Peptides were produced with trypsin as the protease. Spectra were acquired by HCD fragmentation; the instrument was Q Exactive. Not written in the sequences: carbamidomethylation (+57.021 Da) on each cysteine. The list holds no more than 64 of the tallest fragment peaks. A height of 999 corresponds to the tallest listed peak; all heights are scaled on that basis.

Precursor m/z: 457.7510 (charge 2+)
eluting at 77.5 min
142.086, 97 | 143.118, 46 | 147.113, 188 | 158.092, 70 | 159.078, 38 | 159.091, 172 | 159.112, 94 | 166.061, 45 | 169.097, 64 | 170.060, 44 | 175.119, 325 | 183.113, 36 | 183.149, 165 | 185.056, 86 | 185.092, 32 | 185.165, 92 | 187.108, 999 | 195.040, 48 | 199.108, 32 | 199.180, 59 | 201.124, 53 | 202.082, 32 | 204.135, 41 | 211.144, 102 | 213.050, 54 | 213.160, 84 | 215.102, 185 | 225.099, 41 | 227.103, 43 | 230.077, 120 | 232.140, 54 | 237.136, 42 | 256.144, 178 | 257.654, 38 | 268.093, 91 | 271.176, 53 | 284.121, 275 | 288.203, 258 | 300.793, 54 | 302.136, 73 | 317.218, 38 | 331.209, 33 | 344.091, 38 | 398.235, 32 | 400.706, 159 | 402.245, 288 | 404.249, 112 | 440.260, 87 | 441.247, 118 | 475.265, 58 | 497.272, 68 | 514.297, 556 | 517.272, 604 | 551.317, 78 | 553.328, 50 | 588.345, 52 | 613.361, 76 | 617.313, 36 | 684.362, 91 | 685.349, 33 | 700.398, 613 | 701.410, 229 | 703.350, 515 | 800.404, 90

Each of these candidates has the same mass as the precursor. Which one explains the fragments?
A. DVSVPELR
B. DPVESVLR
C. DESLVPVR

A
Count the b and y ions that match: 8 for A, 2 for B and 1 for C.

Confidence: almost certain, 99%
Annotation: 175.119 is y1; 288.203 is y2; 514.297 is y4; 257.654 is y4^2; 613.361 is y5; 700.398 is y6; 215.102 is b2; 302.136 is b3; 158.092 is y1-17; 271.176 is y2-17; 497.272 is y4-17; 284.121 is b3-18; 187.108 is a2; 199.108 is internal PE-28; 227.103 is internal PE